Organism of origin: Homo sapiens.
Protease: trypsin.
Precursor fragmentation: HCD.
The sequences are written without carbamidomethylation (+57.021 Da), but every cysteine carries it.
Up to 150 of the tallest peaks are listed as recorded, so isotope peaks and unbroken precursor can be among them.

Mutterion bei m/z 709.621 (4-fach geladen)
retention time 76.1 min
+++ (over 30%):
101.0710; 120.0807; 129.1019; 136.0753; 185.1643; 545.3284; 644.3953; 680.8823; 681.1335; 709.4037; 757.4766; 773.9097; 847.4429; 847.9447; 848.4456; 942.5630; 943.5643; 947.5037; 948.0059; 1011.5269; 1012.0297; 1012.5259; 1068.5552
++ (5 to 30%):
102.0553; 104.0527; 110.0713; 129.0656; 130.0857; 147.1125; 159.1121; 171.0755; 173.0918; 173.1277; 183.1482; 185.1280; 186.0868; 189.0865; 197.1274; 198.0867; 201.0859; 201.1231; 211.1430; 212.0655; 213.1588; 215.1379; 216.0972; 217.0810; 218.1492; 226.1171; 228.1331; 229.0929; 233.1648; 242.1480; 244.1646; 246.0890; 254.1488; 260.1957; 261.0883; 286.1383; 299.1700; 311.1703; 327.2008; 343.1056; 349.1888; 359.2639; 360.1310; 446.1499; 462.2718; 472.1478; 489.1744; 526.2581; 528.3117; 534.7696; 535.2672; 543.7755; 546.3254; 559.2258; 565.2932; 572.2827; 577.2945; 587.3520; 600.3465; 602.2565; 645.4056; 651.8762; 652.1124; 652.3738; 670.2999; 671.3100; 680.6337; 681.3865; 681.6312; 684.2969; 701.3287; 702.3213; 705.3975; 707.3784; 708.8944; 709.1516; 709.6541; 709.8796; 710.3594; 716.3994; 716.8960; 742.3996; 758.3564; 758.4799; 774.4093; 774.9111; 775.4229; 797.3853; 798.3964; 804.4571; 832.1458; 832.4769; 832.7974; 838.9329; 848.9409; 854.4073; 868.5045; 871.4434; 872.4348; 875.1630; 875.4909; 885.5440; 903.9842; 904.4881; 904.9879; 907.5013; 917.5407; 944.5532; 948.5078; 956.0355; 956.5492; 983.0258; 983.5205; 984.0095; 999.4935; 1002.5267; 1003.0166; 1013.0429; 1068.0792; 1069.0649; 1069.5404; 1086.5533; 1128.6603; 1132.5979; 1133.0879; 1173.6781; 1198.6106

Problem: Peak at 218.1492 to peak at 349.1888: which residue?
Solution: Difference 131.0396, in line with methionine (M) (residue mass 131.0405).

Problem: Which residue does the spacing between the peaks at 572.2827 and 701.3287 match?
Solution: Delta = 129.0460; match: glutamate (E) (residue mass 129.0426).

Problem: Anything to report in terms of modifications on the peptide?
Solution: The answer is no.

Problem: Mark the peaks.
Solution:
| m/z | ion |
|---|---|
| 147.1125 | y1 |
| 218.1492 | y2 |
| 349.1888 | y3 |
| 462.2718 | y4 |
| 577.2945 | y5 |
| 705.3975 | y6 |
| 804.4571 | y7 |
| 917.5407 | y8 |
| 1173.6781 | y11 |
| 587.3520 | y11 2+ |
| 651.8762 | y12 2+ |
| 716.3994 | y13 2+ |
| 773.9097 | y14 2+ |
| 847.4429 | y15 2+ |
| 565.2932 | y15 3+ |
| 903.9842 | y16 2+ |
| 947.5037 | y17 2+ |
| 983.0258 | y18 2+ |
| 1011.5269 | y19 2+ |
| 1068.0792 | y20 2+ |
| 1132.5979 | y21 2+ |
| 213.1588 | b2 |
| 327.2008 | b3 |
| 572.2827 | b5 |
| 701.3287 | b6 |
| 871.4434 | b8 |
| 129.1019 | y1-H2O |
| 130.0857 | y1-NH3 |
| 201.1231 | y2-NH3 |
| 707.3784 | y13-H2O 2+ |
| 838.9329 | y15-NH3 2+ |
| 1002.5267 | y19-H2O 2+ |
| 684.2969 | b6-NH3 |
| 797.3853 | b7-NH3 |
| 854.4073 | b8-NH3 |
| 185.1643 | a2 |
| 101.0710 | int(GA-CO) |
| 129.0656 | int(GA) |
| 198.0867 | int(GAS-H2O) |
| 216.0972 | int(GAS) |
| 228.1331 | int(LN) |
| 229.0929 | int(NN) |
| 242.1480 | int(IGA) |
| 246.0890 | int(NM) |
| 261.0883 | int(ME) |
| 360.1310 | int(NNM) |
| 489.1744 | int(NNME) |
| 102.0553 | Imm-E |
| 104.0527 | Imm-M |
| 120.0807 | Imm-F |
| 652.3738 | y12 2+ M+1 |
| 716.8960 | y13 2+ M+1 |
| 774.4093 | y14 2+ M+1 |
| 774.9111 | y14 2+ M+2 |
| 847.9447 | y15 2+ M+1 |
| 848.4456 | y15 2+ M+2 |
| 848.9409 | y15 2+ M+3 |
| 904.4881 | y16 2+ M+1 |
| 904.9879 | y16 2+ M+2 |
| 948.0059 | y17 2+ M+1 |
| 948.5078 | y17 2+ M+2 |
| 983.5205 | y18 2+ M+1 |
| 1012.0297 | y19 2+ M+1 |
| 1012.5259 | y19 2+ M+2 |

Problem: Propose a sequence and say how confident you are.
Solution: VLNNMEIGASLFDEEGAKIVKDIMAK (99%)